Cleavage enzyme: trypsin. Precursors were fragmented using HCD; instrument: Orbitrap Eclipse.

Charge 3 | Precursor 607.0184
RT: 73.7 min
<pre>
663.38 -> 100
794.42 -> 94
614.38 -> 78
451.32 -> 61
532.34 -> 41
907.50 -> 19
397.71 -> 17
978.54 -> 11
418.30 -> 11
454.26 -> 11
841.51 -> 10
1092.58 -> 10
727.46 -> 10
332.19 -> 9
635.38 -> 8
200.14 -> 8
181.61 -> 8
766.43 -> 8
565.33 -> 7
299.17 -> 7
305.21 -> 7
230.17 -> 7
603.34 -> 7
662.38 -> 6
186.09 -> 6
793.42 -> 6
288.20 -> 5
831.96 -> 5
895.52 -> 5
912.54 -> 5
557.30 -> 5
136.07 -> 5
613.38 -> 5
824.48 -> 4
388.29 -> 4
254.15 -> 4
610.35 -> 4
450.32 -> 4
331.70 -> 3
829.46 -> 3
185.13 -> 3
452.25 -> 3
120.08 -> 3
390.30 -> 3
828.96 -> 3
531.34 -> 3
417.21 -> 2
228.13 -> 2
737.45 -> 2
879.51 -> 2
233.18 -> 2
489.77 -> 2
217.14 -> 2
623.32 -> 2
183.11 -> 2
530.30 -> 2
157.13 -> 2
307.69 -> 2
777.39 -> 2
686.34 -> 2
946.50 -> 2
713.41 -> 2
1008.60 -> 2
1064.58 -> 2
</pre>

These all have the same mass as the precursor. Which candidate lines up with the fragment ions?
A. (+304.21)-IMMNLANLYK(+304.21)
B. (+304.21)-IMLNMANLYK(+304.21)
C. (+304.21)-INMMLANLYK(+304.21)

Option C: (+304.21)-INMMLANLYK(+304.21). Per candidate, the matched b and y ions number 11 for A, 10 for B and 13 for C.

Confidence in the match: 0.99
Fragment assignments: b3 at 663.38, b4 at 794.42, y2 at 614.38, y1 at 451.32, b2 at 532.34, b5 at 907.50, b6 at 978.54, b1 at 418.30, y4 at 841.51, b7 at 1092.58, y3 at 727.46, a3 at 635.38, internal-NL-CO at 200.14, a4 at 766.43, internal-LAN at 299.17, whole tag at 305.21, internal-AN at 186.09, y5-NH3 at 895.52, y5 at 912.54, imm Y at 136.07, y4-NH3 at 824.48, internal-LA at 185.13, a1 at 390.30, internal-NL at 228.13, a5 at 879.51, internal-LA-CO at 157.13, y2^2+ at 307.69, b4-NH3 at 777.39, y6-NH3 at 1008.60, a7 at 1064.58